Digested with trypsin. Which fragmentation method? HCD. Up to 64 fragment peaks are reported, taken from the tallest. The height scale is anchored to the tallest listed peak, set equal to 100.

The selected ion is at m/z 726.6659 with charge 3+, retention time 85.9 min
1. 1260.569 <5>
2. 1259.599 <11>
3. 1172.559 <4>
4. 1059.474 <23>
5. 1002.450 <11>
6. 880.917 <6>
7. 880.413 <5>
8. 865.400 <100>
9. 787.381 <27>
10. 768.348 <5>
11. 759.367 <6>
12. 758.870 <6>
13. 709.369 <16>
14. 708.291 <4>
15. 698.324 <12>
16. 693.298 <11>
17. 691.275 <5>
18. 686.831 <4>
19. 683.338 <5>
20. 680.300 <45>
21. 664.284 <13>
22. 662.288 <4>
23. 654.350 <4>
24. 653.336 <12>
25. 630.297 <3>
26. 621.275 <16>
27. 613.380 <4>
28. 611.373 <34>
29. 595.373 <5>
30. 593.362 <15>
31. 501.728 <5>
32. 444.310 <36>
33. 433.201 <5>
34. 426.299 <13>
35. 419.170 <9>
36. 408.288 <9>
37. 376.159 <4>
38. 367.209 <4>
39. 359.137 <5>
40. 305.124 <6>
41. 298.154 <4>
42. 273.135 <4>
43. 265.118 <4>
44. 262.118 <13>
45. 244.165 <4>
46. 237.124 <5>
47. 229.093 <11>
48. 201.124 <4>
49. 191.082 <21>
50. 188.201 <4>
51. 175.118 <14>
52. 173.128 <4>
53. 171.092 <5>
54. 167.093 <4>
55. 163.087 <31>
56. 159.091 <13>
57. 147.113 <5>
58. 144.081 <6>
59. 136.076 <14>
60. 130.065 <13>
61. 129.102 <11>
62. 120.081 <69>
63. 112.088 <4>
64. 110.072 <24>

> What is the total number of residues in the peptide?
It has 20 residues.

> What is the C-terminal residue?
It is arginine (R).

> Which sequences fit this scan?
(carb)-FNNWGGSLSLGHPFGATGC(cam)R
ID confidence: very likely

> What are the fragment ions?
110.072 imm H
112.088 imm R-NH3
120.081 imm F
159.091 imm W
163.087 a1
173.128 int SL-CO
175.118 y1
191.082 b1
201.124 int SL
229.093 int NN
305.124 b2
376.159 y7-NH3^2+
419.170 b3
433.201 y8^2+
501.728 y9^2+
621.275 y6
630.297 y12^2+
686.831 y13^2+
758.870 y15^2+
759.367 y15^2+ M+1
768.348 y7
787.381 y16^2+
865.400 y8
880.413 y17^2+
880.917 y17^2+ M+1
1002.450 y9
1059.474 y10
1172.559 y11
1259.599 y12

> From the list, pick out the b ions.
b1, b2 and b3.

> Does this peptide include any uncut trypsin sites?
No missed sites.

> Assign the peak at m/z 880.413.
Peak at m/z 880.413, assigned y17^2+: the last 17 residues (WGGSLSLGHPFGATGCR), charge 2+.

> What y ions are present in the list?
y1, y6, y7, y8, y9, y10, y11, y12, y13, y15, y16 and y17.